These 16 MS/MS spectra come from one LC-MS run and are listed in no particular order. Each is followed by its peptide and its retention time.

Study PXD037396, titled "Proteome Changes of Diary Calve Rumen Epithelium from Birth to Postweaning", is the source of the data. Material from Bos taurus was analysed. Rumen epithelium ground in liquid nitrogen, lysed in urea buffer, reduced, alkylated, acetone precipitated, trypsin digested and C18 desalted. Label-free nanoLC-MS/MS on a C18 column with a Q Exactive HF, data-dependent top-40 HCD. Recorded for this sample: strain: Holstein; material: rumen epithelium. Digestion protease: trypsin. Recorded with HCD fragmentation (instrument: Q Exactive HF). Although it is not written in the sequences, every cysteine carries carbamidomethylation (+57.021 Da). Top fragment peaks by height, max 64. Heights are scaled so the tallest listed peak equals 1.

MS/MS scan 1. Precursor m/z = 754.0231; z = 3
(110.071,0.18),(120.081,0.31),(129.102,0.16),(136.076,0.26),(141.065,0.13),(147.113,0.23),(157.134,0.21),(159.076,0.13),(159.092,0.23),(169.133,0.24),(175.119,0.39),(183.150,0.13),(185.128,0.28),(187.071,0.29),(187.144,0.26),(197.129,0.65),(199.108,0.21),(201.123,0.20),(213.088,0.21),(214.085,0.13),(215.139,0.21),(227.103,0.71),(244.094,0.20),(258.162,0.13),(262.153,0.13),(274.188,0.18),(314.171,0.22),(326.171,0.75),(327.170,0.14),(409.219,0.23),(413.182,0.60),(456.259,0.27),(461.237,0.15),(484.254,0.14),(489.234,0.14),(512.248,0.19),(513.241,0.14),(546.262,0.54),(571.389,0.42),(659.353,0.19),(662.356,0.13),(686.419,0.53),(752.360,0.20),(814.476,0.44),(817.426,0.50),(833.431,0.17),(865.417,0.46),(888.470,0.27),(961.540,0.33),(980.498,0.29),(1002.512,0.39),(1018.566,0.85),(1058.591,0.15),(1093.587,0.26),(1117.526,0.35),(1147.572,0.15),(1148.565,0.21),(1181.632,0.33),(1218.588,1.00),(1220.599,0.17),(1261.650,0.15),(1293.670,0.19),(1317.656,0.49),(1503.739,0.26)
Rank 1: ADGSSLPEWVTDNAGTLHFSR
Assignment confidence: 99%
Runners-up: none close
Ion assignments: {"1218.588": "y11", "413.182": "PEW internal", "817.426": "y7", "1317.656": "y12", "865.417": "y15²⁺", "175.119": "y1", "1002.512": "y9", "1117.526": "y10", "120.081": "immonium F", "187.071": "b2", "888.470": "y8", "1503.739": "y13", "159.092": "immonium W", "409.219": "y3", "752.360": "y13²⁺", "244.094": "b3", "659.353": "y5", "512.248": "PEWV internal", "110.071": "immonium H", "262.153": "y2", "159.076": "a2"}
RT (min): 51.0

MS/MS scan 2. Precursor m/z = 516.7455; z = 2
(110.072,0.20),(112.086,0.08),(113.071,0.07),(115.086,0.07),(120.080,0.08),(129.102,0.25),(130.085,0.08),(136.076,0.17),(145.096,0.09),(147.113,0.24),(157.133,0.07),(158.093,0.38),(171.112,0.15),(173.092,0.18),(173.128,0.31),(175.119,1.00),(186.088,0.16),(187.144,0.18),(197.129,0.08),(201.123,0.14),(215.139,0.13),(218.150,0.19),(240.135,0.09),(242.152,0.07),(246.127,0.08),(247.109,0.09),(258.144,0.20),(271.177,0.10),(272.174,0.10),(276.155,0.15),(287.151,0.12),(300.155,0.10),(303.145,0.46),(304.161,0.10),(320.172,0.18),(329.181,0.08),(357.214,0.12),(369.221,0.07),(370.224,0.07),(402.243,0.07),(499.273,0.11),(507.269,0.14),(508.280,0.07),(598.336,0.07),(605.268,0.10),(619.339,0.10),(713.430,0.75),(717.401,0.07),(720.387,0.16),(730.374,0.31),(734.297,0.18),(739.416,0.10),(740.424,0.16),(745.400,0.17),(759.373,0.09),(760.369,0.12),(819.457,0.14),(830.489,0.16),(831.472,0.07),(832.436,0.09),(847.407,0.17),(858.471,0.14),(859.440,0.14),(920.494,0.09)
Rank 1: NALEDVDEK
Assignment confidence: 98%
Runners-up: none close
Ion assignments: {"303.145": "y5²⁺", "158.093": "a2", "129.102": "y1-H2O", "147.113": "y1", "258.144": "y2-H2O", "847.407": "y7", "186.088": "b2", "276.155": "y2", "271.177": "a3", "130.085": "y1-NH3"}
RT (min): 15.6

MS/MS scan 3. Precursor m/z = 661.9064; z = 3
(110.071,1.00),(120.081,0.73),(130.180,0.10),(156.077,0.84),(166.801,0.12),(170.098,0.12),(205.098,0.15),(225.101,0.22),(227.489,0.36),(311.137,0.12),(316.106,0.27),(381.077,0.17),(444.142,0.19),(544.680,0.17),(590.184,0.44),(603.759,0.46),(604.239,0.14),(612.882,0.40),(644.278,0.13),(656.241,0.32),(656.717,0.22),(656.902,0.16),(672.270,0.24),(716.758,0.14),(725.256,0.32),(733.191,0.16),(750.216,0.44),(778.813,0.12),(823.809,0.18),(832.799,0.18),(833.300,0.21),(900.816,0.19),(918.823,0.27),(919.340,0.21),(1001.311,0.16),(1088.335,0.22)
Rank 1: FGDSQHSHSGGHCGGCCH
Assignment confidence: 99%
Runners-up: none close
Ion assignments: {"110.071": "immonium H", "156.077": "y1", "120.081": "immonium F", "750.216": "y6", "590.184": "y5", "612.882": "y17³⁺", "725.256": "y13²⁺", "656.241": "prec-NH3³⁺", "918.823": "y17²⁺", "316.106": "y2", "672.270": "b6", "1088.335": "y10", "225.101": "HS internal", "656.717": "y12²⁺", "833.300": "y15²⁺ iso1", "444.142": "y7²⁺", "832.799": "y15²⁺", "544.680": "y10²⁺", "1001.311": "y9", "205.098": "b2", "644.278": "a6"}
RT (min): 6.7

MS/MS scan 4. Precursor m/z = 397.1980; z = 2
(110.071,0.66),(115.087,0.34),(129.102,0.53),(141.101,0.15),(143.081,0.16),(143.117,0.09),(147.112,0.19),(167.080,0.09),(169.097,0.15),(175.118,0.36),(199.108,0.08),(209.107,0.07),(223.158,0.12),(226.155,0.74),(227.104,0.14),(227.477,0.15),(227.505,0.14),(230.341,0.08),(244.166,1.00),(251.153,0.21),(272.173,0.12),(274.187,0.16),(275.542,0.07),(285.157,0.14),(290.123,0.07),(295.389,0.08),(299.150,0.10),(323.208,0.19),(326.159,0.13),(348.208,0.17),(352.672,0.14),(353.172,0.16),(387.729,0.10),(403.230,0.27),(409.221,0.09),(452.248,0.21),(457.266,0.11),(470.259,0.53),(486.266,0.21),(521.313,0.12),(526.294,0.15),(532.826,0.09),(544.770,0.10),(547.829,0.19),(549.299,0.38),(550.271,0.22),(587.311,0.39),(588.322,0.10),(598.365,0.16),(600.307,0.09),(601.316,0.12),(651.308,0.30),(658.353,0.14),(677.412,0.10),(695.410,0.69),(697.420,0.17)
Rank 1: AATM(+15.99)EVR
Assignment confidence: 99%
Runners-up: none close
Ion assignments: {"587.311": "y5-CH4SO", "175.118": "y1", "115.087": "a2", "651.308": "y5", "403.230": "y3", "550.271": "y4", "486.266": "y4-CH4SO", "274.187": "y2", "143.081": "b2", "658.353": "y6-CH4SO", "352.672": "y6-H2O²⁺", "326.159": "y5²⁺"}
RT (min): 7.3

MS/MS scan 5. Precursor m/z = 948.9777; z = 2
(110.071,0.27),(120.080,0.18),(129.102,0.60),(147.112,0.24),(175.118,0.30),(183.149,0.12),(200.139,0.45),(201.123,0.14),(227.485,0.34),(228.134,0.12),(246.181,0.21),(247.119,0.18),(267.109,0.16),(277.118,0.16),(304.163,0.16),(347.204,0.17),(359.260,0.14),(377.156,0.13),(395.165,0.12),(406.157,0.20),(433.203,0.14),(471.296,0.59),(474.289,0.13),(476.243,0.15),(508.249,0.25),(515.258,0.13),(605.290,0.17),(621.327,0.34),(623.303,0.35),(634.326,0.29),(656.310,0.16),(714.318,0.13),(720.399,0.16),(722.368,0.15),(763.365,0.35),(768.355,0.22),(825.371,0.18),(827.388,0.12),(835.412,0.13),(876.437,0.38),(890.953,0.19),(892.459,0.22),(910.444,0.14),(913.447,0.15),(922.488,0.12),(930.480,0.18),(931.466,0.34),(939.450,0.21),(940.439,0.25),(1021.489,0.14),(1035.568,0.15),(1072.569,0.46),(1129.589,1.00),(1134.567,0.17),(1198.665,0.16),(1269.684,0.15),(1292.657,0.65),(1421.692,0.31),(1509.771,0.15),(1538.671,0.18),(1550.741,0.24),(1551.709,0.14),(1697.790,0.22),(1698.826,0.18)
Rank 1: AKFEEYGPVIECDIVK
Assignment confidence: 99%
Runners-up: none close
Ion assignments: {"1129.589": "y10", "1292.657": "y11", "129.102": "y1-H2O", "1072.569": "y9", "200.139": "b2", "876.437": "y7", "763.365": "y6", "623.303": "b11-H2O²⁺", "1421.692": "y12", "634.326": "y5", "940.439": "prec-NH3²⁺", "1550.741": "y13", "147.112": "y1", "1697.790": "y14", "768.355": "b6", "246.181": "y2", "406.157": "FEE internal", "825.371": "b7", "1538.671": "b13", "120.080": "immonium F", "605.290": "b5", "347.204": "b3", "1134.567": "b10", "277.118": "FE internal", "913.447": "y15²⁺", "476.243": "b4", "1021.489": "b9", "359.260": "y3", "474.289": "y4"}
RT (min): 40.3

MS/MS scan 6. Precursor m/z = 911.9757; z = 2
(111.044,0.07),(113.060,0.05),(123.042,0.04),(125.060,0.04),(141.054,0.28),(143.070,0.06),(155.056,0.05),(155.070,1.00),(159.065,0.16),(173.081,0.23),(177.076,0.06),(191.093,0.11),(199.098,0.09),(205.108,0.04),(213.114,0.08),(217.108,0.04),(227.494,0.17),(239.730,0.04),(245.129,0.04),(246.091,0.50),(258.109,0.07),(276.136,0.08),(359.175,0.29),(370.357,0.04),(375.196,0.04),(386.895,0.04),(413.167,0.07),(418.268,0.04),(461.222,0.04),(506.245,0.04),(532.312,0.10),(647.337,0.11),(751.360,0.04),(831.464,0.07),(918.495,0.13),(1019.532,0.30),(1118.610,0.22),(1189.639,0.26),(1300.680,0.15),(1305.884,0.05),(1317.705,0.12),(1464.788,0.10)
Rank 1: MNLFQAVTSALDNSLAK
Assignment confidence: 99%
Runners-up: none close
Ion assignments: {"246.091": "b2", "1019.532": "y10", "359.175": "b3", "1189.639": "y12", "1118.610": "y11", "1300.680": "y13-NH3", "918.495": "y9", "1317.705": "y13", "647.337": "y6", "532.312": "y5", "1464.788": "y14", "276.136": "FQ internal", "831.464": "y8", "506.245": "b4", "418.268": "y4"}
RT (min): 55.1

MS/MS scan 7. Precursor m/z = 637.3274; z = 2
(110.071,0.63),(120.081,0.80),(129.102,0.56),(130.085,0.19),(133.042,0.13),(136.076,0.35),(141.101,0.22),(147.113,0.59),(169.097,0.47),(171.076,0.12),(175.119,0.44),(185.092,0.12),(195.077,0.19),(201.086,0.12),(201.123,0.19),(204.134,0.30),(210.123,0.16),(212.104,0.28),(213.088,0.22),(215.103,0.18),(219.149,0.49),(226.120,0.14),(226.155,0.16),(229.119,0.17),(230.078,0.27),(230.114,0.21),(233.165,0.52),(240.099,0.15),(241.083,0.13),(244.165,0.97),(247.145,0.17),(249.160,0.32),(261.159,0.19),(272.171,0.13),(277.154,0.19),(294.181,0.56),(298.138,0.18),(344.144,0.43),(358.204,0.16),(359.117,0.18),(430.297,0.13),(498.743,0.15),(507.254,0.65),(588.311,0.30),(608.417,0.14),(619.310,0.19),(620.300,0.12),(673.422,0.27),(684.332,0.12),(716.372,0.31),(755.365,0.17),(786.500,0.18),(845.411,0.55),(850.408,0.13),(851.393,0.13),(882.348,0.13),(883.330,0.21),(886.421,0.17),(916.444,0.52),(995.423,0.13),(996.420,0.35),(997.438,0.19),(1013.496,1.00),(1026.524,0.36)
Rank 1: FLPAEQAEVNR
Assignment confidence: 99%
Runners-up: none close
Ion assignments: {"1013.496": "y9", "120.081": "immonium F", "507.254": "y9²⁺", "845.411": "y7", "233.165": "a2", "916.444": "y8", "175.119": "y1", "716.372": "y6", "588.311": "y5", "261.159": "b2", "298.138": "PAE internal", "886.421": "b8", "498.743": "y9-NH3²⁺"}
RT (min): 22.7

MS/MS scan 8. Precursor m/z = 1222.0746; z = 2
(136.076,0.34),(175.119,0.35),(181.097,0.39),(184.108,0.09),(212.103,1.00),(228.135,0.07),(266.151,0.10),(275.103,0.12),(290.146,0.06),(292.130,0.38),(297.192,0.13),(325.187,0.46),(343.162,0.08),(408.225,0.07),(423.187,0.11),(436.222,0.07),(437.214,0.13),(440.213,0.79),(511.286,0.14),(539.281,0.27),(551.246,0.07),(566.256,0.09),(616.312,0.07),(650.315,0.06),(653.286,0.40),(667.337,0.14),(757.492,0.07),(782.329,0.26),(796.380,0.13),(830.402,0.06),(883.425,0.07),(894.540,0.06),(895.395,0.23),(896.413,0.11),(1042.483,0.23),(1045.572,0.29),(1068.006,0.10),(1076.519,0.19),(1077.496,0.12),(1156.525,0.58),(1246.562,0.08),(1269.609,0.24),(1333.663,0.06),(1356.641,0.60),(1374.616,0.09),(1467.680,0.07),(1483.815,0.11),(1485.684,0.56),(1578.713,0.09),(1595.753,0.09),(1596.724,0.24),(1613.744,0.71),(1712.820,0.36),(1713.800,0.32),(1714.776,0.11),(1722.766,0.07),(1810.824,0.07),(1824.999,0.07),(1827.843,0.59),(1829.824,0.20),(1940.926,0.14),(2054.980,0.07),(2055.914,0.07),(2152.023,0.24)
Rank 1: YQPNIDVQESINFLESEFDR
Assignment confidence: 99%
Runners-up: none close
Ion assignments: {"212.103": "PN internal", "440.213": "PNID internal", "1613.744": "y13", "1356.641": "y11", "1827.843": "y15", "1156.525": "y9", "1485.684": "y12", "325.187": "PNI internal", "653.286": "y5", "292.130": "b2", "1712.820": "y14", "175.119": "y1", "136.076": "immonium Y", "539.281": "PNIDV internal", "782.329": "y6", "2152.023": "y18", "1596.724": "y13-NH3", "1269.609": "y10", "1042.483": "y8", "1076.519": "y18²⁺", "667.337": "PNIDVQ internal", "1940.926": "y16", "437.214": "y3", "275.103": "b2-NH3", "1068.006": "y18-NH3²⁺", "1595.753": "y13-H2O", "184.108": "PN-CO internal", "566.256": "y4", "343.162": "NID internal", "228.135": "NI internal", "616.312": "b5", "1810.824": "y15-NH3", "2054.980": "y17", "1467.680": "y12-H2O", "290.146": "y2", "830.402": "b7"}
RT (min): 54.7

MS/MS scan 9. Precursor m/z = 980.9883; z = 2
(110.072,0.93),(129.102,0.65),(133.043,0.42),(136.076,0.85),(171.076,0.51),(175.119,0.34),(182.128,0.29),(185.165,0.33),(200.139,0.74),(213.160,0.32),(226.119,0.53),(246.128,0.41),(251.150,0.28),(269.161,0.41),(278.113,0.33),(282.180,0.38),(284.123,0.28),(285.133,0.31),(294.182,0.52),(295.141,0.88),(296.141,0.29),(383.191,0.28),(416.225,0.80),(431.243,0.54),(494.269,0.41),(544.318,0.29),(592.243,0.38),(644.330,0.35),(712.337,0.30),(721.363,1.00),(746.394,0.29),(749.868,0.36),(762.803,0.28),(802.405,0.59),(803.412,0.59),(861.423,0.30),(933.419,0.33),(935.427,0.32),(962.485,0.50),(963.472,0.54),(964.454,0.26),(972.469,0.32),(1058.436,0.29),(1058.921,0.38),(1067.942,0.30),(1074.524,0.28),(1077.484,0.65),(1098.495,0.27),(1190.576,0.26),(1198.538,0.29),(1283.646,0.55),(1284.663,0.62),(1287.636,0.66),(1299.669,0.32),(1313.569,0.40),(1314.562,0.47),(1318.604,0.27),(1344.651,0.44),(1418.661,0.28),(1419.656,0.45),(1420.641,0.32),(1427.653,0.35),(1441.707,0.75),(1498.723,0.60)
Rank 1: VLSYGPGPLDTDMQQLAR
Assignment confidence: 99%
Runners-up: none close
Ion assignments: {"721.363": "y13²⁺", "136.076": "immonium Y", "1441.707": "y13", "1287.636": "y11", "1077.484": "y9", "1498.723": "y14", "962.485": "y8", "1344.651": "y12", "282.180": "b3-H2O", "749.868": "y14²⁺", "644.330": "y11²⁺", "175.119": "y1", "185.165": "a2", "213.160": "b2", "972.469": "prec-NH3²⁺", "861.423": "y7", "746.394": "y6", "383.191": "GPLD internal", "1190.576": "y10"}
RT (min): 48.6

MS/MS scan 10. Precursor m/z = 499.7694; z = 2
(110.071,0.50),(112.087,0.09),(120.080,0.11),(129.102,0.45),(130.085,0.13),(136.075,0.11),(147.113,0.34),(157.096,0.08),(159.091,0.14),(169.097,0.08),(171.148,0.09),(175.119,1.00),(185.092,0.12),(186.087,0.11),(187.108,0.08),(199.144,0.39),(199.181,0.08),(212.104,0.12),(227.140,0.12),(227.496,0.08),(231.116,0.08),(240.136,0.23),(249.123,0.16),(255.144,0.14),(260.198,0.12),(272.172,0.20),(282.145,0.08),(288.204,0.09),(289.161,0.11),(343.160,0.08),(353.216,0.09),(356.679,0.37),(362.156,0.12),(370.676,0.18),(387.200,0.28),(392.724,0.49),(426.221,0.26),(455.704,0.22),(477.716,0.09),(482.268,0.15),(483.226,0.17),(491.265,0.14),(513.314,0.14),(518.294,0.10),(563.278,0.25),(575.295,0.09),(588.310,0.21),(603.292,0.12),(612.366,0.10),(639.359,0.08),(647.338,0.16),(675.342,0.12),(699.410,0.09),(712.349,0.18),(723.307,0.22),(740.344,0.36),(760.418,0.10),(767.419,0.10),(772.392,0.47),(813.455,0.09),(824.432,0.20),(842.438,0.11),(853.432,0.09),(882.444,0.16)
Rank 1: ANNSVLQPR
Assignment confidence: 95%
Runners-up: none close
Ion assignments: {"175.119": "y1", "824.432": "b8", "272.172": "y2", "255.144": "y2-NH3", "513.314": "y4", "491.265": "prec-NH3²⁺", "186.087": "b2", "699.410": "y6", "813.455": "y7", "112.087": "immonium R-NH3"}
RT (min): 12.8

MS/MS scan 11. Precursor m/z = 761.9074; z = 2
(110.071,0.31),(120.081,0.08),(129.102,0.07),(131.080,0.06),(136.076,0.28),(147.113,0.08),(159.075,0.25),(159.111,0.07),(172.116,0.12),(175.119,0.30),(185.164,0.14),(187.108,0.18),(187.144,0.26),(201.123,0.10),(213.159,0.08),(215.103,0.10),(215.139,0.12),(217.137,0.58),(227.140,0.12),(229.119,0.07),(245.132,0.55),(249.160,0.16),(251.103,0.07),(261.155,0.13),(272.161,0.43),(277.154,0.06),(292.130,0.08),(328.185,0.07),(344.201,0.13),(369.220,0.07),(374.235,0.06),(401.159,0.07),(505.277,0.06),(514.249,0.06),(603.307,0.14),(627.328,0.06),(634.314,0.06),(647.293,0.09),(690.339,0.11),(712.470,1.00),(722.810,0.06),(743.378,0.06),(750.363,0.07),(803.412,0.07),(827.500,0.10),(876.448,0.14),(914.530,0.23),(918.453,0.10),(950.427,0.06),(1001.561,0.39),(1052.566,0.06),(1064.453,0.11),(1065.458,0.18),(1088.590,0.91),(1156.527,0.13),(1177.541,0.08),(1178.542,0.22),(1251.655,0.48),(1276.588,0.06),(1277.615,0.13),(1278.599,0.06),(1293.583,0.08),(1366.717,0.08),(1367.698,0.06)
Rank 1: SALYSSSDPLTLLR
Assignment confidence: 99%
Runners-up: none close
Ion assignments: {"712.470": "y6", "1088.590": "y10", "1251.655": "y11", "272.161": "b3", "1001.561": "y9", "175.119": "y1", "136.076": "immonium Y", "187.144": "LT-CO internal", "159.075": "b2", "914.530": "y8", "249.160": "LY-CO internal", "215.139": "LT internal", "827.500": "y7", "251.103": "YS internal", "277.154": "LY internal", "131.080": "a2"}
RT (min): 51.9

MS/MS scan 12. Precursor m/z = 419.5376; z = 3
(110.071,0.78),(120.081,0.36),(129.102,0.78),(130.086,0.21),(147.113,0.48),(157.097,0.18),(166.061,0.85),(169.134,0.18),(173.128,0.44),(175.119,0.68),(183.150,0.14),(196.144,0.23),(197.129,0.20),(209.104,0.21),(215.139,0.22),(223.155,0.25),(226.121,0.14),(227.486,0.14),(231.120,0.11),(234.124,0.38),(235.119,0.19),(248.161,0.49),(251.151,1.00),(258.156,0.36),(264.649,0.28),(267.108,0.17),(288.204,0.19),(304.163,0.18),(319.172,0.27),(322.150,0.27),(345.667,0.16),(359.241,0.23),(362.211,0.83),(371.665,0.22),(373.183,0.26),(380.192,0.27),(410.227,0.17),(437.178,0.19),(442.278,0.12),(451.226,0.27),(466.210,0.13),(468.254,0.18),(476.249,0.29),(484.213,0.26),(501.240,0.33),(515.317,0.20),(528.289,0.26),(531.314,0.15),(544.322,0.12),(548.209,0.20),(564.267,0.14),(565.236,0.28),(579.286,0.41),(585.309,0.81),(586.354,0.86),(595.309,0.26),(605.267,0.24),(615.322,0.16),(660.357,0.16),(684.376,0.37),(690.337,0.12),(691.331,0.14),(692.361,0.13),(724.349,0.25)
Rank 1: IHEAQIQDM(+15.99)R
Assignment confidence: 99%
Runners-up: none close
Ion assignments: {"251.151": "b2", "110.071": "immonium H", "175.119": "y1", "579.286": "b5", "258.156": "y2-CH4SO", "501.240": "y4-CH4SO", "565.236": "y4", "380.192": "b3", "451.226": "b4", "322.150": "y2", "373.183": "y3-CH4SO", "223.155": "a2", "548.209": "y4-NH3", "437.178": "y3", "226.121": "b4²⁺", "692.361": "b6"}
RT (min): 9.4

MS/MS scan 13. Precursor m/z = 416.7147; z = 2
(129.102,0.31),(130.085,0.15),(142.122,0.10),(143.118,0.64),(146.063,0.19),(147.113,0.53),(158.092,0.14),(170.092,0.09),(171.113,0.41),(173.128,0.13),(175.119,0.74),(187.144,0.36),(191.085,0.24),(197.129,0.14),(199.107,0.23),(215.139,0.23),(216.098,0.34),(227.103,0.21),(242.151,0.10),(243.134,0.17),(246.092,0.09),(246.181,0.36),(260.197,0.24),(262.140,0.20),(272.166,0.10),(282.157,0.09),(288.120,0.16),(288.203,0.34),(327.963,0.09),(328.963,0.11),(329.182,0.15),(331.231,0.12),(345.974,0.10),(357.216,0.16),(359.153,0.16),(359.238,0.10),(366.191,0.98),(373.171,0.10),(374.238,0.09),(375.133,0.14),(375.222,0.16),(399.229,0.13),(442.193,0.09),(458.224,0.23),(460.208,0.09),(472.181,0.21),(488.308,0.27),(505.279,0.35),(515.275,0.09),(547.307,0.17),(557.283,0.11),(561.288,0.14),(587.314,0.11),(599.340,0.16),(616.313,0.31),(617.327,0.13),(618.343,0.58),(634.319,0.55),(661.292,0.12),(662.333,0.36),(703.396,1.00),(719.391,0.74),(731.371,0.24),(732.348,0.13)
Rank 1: TPEMNIK
Assignment confidence: 99%
Runners-up: none close
Ion assignments: {"366.191": "y6²⁺", "634.319": "y5", "147.113": "y1", "171.113": "a2", "505.279": "y4", "129.102": "y1-H2O", "616.313": "y5-H2O", "731.371": "y6", "260.197": "y2", "199.107": "b2", "357.216": "y3-NH3", "130.085": "y1-NH3", "375.133": "EMN internal", "374.238": "y3"}
RT (min): 14.7

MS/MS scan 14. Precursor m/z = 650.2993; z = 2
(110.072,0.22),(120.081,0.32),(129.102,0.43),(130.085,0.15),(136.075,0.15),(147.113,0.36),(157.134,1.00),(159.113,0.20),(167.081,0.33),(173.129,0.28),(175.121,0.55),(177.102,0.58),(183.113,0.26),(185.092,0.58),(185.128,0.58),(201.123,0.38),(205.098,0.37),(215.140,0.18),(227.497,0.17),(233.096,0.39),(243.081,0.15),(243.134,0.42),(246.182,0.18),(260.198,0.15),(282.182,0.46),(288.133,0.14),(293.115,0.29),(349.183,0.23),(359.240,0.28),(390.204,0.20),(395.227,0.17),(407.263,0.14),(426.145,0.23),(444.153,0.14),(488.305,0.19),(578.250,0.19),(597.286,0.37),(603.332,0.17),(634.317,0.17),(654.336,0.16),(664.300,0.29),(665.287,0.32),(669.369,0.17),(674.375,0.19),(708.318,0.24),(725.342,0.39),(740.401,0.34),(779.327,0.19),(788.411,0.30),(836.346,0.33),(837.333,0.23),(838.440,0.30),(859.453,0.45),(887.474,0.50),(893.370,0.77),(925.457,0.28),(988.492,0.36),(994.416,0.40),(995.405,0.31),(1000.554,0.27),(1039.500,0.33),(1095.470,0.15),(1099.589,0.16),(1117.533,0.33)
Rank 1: EMNSLQSDFTK
Assignment confidence: 99%
Runners-up: none close
Ion assignments: {"129.102": "y1-H2O", "725.342": "y6", "233.096": "a2", "597.286": "y5", "147.113": "y1", "1039.500": "y9", "120.081": "immonium F", "925.457": "y8", "708.318": "y6-NH3", "395.227": "y3", "130.085": "y1-NH3", "243.081": "b2-H2O", "444.153": "b4-H2O"}
RT (min): 28.3

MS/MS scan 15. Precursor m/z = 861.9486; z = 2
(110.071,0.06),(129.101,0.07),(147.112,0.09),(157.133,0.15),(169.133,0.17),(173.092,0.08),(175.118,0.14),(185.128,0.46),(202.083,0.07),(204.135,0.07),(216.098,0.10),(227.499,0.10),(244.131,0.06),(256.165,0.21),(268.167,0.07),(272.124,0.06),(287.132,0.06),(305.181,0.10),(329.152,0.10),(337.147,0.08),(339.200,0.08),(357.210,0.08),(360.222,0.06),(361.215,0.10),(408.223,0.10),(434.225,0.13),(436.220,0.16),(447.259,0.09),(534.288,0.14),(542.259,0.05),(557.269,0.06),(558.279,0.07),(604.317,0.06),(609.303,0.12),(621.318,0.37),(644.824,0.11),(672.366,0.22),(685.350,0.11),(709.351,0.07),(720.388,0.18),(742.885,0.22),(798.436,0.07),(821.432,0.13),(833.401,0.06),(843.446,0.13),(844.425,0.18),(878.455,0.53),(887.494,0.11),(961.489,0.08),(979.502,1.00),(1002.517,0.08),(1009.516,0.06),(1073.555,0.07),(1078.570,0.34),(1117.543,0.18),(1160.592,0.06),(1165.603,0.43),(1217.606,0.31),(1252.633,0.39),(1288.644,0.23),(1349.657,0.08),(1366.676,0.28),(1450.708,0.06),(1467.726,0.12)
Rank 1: LAATNSSVTGTVSSSNVK
Assignment confidence: 99%
Runners-up: none close
Ion assignments: {"979.502": "y10", "878.455": "y9", "185.128": "b2", "1165.603": "y12", "1252.633": "y13", "621.318": "y6", "1078.570": "y11", "1366.676": "y14", "256.165": "b3", "720.388": "y7", "157.133": "a2", "534.288": "y5", "821.432": "y8", "1467.726": "y15", "216.098": "TN internal", "147.112": "y1", "447.259": "y4", "961.489": "y10-H2O", "1349.657": "y14-NH3", "339.200": "b4-H2O", "173.092": "AT internal", "357.210": "b4", "202.083": "NS internal", "129.101": "y1-H2O", "360.222": "y3", "1450.708": "y15-NH3", "287.132": "ATN internal"}
RT (min): 18.2

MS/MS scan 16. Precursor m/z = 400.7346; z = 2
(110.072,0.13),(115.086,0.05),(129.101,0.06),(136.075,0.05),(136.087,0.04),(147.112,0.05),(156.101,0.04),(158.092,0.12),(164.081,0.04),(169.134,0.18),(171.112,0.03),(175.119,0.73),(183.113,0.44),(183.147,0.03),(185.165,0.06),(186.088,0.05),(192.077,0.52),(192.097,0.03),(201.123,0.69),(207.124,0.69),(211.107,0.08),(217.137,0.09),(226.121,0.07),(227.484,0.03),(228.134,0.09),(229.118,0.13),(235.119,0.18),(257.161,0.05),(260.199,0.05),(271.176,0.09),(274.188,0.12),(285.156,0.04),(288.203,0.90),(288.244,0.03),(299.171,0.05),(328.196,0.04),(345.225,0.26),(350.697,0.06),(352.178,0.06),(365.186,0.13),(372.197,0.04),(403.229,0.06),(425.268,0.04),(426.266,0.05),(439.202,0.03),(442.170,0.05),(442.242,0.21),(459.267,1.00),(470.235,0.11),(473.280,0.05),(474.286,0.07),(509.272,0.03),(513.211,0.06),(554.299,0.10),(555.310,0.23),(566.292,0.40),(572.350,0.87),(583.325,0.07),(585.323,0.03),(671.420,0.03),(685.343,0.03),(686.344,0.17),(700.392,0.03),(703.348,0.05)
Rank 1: EVINAVR
Assignment confidence: 99%
Runners-up: none close
Ion assignments: {"459.267": "y4", "572.350": "y5", "175.119": "y1", "201.123": "a2", "345.225": "y3", "442.242": "y4-NH3", "229.118": "b2", "274.188": "y2", "158.092": "y1-NH3", "228.134": "IN internal", "211.107": "b2-H2O", "257.161": "y2-NH3", "299.171": "INA internal", "186.088": "NA internal", "328.196": "y3-NH3", "285.156": "NAV internal", "671.420": "y6", "171.112": "AV internal", "509.272": "b5-H2O"}
RT (min): 13.4